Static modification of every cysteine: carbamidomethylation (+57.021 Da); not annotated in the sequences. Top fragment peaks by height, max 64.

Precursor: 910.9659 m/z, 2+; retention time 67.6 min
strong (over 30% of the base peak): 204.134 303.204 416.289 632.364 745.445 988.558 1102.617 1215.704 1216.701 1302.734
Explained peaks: y2 = 204.134; y3 = 303.204; y4 = 416.289; y6 = 632.364; y7 = 745.445; y10 = 988.558; y11 = 1102.617; y12 = 1215.704; y13 = 1302.734; y12 13C = 1216.701
Putative peptide: ASDSSASINSGVLSEIVGK (very high, 99%)
Modified residues: none | Monoisotopic mass: 1819.9163 Da | Matched intensity: 100% | Bonds covered: 9 of 18 | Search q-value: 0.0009 | Residues the ladder does not order: A1-A6, S10-V12, S14-E15, G18-K19

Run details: The proteins packaged in purified particles of medusavirus, a large DNA virus from hot spring water that infects Acanthamoeba, were identified. A single shotgun proteomics run of the purified virions was acquired. Sample details: organism: Medusavirus; material: purified virus particles; extract: whole virion proteins, tryptic digest; genome: AP018495. The digesting enzyme was trypsin. Instrument | Q Exactive Plus.